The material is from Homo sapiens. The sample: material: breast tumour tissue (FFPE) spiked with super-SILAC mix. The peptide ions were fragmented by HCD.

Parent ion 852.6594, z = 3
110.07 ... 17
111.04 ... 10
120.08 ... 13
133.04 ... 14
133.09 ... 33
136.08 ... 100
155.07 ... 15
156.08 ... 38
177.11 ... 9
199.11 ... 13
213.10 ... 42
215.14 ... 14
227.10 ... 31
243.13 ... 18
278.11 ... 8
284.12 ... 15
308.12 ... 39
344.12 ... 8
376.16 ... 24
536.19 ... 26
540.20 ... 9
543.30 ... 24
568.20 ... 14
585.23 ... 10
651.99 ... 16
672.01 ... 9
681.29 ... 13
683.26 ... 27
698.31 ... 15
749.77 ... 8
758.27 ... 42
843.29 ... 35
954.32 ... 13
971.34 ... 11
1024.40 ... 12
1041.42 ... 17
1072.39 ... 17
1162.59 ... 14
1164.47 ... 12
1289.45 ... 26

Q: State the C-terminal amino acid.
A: Histidine (H).

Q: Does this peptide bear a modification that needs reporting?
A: Yes, modified as follows: carbamidomethylation on C14, carbamidomethylation on C17 and carbamidomethylation on C19.

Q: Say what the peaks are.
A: 156.08 is y1 +H | 213.10 is y2 +G | 376.16 is y3 +Y | 536.19 is y4 +C(cam) | 683.26 is y5 +F | 843.29 is y6 +C(cam) | 971.34 is y7 +Q | 1072.39 is y8 +T | 1289.45 is y10 +GC(cam) | 758.27 is y12++ +PE | 308.12 is b3 +SGY | 585.23 is b5 +YN | 698.31 is b6 +L | 1041.42 is b10 | 954.32 is y7-NH3 | 568.20 is b5-NH3 | 681.29 is b6-NH3 | 1024.40 is b10-NH3 | 199.11 is int(PE-CO) | 227.10 is int(PE) | 278.11 is int(YN) | 284.12 is int(PEG) | 344.12 is int(DGGN) | 110.07 is H immonium | 120.08 is F immonium | 133.04 is C(cam) immonium | 136.08 is Y immonium

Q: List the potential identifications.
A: {"SGYYNLDGGNPEGC(cam)TQC(cam)FC(cam)YGH": "secure, 99%"}

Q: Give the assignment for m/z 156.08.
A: Peak at m/z 156.08, assigned y1: the last residue (H), charge 1+.

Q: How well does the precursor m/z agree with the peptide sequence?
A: The deviation from the calculated m/z of 852.6598 is -0.5 ppm.

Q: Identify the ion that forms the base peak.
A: Assignment for m/z 136.08: Y immonium, i.e. the immonium ion of tyrosine.

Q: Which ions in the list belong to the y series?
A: y1, y2, y3, y4, y5, y6, y7, y8, y10 and y12.